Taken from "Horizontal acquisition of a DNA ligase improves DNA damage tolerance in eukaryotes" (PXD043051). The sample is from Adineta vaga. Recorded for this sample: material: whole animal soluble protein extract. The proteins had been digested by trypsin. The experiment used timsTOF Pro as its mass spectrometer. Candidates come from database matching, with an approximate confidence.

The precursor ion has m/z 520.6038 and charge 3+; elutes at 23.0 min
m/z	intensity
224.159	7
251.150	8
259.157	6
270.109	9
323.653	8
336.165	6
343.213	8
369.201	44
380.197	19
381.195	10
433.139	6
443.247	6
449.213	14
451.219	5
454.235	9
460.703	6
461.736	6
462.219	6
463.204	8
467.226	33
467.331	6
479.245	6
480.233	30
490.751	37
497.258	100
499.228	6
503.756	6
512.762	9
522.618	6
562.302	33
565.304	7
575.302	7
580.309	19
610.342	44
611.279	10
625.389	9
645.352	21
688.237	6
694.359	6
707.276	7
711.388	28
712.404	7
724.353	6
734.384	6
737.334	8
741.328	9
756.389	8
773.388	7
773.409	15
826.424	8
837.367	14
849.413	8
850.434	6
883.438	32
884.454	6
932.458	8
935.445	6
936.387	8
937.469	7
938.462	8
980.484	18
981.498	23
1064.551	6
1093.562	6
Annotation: nothing assigned
Candidate: no reliable match
Neutral mass: 1558.790 Da